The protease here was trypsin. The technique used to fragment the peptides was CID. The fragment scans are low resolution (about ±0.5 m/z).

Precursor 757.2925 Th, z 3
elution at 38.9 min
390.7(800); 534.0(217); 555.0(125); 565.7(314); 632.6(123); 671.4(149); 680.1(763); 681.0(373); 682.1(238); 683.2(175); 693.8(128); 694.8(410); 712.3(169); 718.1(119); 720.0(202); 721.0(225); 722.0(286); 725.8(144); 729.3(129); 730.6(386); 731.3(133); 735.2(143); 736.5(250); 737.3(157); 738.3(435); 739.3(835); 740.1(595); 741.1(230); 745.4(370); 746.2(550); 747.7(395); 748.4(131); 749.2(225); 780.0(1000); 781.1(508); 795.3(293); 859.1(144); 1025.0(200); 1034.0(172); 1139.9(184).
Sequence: M(ox)YGGGAGAGMNM(ox)GGDMPGGDYSGK (low, 40%); M(ox)YGGGAGAGM(ox)NMGGDMPGGDYSGK (very low, 15%); something else (low, 45%)
Positional isomers that this scan does not fully resolve.
Assigned peaks for the leading candidate: {"y_8": 780.0, "y_8++": 390.7, "b_15++": 680.1, "b_16++": 746.2, "y_8 isotope": 781.1, "b_9": 738.3, "b_12++": 565.7, "y_16++": 795.3, "b_16-H2O++": 736.5, "b_9-H2O": 720.0, "b_22++": 1034.0, "y_18++": 859.1}